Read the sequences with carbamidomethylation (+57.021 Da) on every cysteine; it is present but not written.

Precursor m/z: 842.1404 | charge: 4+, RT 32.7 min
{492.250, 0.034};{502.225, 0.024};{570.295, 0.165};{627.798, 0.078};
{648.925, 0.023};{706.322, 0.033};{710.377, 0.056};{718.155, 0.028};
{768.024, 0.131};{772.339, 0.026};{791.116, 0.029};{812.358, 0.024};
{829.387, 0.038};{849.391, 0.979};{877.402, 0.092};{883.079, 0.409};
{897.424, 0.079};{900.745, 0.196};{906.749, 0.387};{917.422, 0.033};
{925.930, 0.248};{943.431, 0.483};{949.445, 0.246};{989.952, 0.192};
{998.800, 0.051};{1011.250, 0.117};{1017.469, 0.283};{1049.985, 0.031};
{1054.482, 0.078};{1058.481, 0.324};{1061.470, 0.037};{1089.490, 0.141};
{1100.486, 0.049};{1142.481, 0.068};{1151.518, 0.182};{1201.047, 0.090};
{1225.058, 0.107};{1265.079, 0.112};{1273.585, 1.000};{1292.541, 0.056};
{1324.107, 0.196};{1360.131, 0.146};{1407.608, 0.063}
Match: none found
Precursor neutral mass: 3364.532 Da

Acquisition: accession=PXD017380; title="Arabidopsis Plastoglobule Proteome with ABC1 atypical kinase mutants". Organism: Arabidopsis thaliana. The enzyme used for digestion was trypsin. Tandem mass spectra were obtained on Q Exactive.